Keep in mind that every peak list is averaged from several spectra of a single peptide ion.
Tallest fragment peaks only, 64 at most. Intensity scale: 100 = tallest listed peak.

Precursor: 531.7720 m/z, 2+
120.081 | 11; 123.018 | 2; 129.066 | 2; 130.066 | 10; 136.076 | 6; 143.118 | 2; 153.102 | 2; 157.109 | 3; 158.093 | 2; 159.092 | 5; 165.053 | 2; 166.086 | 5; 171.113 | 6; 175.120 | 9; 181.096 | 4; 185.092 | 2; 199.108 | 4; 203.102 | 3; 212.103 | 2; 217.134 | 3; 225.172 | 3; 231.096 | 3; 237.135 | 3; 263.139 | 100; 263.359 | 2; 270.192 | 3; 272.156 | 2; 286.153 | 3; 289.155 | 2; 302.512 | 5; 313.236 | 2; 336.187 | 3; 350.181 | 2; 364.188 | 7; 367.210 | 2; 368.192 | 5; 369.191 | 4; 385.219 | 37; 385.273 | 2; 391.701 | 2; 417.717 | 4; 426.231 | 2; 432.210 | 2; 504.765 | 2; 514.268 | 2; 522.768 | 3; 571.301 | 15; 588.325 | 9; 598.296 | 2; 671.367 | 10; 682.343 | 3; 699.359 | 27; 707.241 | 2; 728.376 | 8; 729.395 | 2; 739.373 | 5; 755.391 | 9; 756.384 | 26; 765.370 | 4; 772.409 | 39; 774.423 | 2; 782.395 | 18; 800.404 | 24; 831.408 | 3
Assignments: 166.086 [y1], 263.139 [y2], 364.188 [y3], 270.192 [b2], 385.219 [b3], 571.301 [b4], 286.153 [b4(2+)], 699.359 [b5], 350.181 [b5(2+)], 800.404 [b6], 367.210 [b3-H2O], 368.192 [b3-NH3], 782.395 [b6-H2O], 391.701 [b6-H2O(2+)], 671.367 [a5], 772.409 [a6], 522.768 [precursor-H2O(2+)], 171.113 [TP-CO internal], 181.096 [TP-H2O internal], 199.108 [TP internal], 120.081 [Imm-F], 159.092 [Imm-W]
Possible identities: {"RIDWQTPF": 0.99}
Modified residues: none; Theoretical neutral mass: 1061.5294 Da; Share of listed intensity explained: 66%; Protein match: Propionate--CoA ligase (prpE, P77495); Position in protein: 24-31; Residues the ladder does not order: R1-I2

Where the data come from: The specimen is from Escherichia coli. Which fragmentation method? HCD.